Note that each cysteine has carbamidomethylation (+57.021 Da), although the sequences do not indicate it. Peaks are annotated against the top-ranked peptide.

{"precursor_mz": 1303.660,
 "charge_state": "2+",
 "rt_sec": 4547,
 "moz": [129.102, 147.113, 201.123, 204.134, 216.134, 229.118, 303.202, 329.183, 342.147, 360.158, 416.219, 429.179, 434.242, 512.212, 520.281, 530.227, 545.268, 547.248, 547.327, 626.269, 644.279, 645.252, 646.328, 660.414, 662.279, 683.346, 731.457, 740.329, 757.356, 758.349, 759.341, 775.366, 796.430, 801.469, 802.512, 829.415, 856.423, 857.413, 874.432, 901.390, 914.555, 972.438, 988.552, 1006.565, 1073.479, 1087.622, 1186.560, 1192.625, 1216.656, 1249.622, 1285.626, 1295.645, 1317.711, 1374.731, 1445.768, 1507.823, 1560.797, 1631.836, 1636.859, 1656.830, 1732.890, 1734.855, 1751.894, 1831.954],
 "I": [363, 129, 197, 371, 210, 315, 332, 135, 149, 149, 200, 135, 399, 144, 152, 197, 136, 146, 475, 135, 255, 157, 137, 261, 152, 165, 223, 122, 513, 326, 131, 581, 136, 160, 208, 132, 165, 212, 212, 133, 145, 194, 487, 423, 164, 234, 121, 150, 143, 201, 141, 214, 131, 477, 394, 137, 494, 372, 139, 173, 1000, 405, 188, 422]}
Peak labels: none
ID: not identified
Measured neutral mass: 2605.305 Da

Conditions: Conditions of this sample: organism: Metallosphaera javensis; material: whole cells; treatment: none (host monoculture). Proteins were proteolysed with trypsin. The peptide ions were fragmented by HCD; the mass spectrometer was Orbitrap Exploris 480.